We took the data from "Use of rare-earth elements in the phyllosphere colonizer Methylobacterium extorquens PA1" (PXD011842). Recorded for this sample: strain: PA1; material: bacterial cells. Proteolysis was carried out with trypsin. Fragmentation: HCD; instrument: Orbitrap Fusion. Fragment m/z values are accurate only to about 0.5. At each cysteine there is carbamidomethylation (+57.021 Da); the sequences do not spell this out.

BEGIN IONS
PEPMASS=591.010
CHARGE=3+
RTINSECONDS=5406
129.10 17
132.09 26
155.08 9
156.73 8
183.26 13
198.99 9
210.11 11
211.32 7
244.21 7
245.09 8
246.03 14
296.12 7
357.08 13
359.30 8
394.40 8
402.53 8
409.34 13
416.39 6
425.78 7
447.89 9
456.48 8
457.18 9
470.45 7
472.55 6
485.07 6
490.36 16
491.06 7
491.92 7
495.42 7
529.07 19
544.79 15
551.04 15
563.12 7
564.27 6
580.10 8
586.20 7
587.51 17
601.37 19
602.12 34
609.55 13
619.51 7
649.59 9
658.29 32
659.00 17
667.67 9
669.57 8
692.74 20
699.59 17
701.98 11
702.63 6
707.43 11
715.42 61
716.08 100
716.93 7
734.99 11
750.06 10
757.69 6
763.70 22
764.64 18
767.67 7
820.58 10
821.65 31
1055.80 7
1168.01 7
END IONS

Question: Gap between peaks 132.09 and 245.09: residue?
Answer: Observed difference: 113.00. Matching residue: leucine or isoleucine (L/I). Residue mass: 113.08.

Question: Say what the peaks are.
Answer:
715.42 → b6 or b12(2+)
658.29 → b11(2+)
132.09 → y1
601.37 → b10(2+)
587.51 → b5
490.36 → b4
544.79 → b9(2+)
246.03 → b4(2+)
820.58 → b14(2+)
457.18 → y4
245.09 → y2
359.30 → b3-H2O

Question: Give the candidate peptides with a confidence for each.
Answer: GYRIPKEPFILDPLL (99%)

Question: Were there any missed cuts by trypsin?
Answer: 2 found, after R3 and K6.